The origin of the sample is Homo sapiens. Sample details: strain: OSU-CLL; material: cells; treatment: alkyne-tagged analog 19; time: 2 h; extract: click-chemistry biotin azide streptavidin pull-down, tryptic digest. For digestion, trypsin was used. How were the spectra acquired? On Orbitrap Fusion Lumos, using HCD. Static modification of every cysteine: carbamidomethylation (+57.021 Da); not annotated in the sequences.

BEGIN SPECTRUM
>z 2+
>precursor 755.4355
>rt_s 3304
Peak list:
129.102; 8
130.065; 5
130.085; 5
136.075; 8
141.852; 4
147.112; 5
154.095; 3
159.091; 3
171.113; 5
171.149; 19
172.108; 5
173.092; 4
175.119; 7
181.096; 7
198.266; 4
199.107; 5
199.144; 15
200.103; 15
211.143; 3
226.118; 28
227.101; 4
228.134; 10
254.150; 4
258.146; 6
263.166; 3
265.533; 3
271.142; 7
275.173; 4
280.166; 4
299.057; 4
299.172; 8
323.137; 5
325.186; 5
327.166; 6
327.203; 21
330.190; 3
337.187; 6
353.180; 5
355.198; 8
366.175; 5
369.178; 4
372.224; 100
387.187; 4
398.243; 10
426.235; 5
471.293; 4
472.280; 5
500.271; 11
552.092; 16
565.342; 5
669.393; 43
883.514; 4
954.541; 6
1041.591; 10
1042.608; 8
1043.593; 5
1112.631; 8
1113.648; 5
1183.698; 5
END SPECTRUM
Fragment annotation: y1-18 at 129.102, y1-17 at 130.085, y1 at 147.112, int. PT-28 at 171.113, a2 at 171.149, int. QA-28 at 172.108, int. AT at 173.092, int. PT-18 at 181.096, int. PT at 199.107, b2 at 199.144, int. QA at 200.103, int. LP at 211.143, int. PQ at 226.118, int. VQ at 228.134, y2-17 at 258.146, int. QAA at 271.142, y2 at 275.173, int. VQA at 299.172, int. VPQ at 325.186, b3 at 327.203, y3-17 at 355.198, y3 at 372.224, b4 at 398.243, int. TVPQ at 426.235, y4 at 471.293, y6 at 669.393, y8 at 883.514, y10 at 1041.591, y11 at 1112.631
Proposed sequence: VVQAASATLPTVPQK (confident, 99%)
Mods: none
Calculated mass: 1508.8562 Da
Precursor error: +0.1 ppm
Bond coverage: 10 of 14
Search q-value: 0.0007
Protein match: Transcription factor Sp2 (SP2, Q02086)
Order not shown by the fragments: S6-A7, T8-L9, P10-T11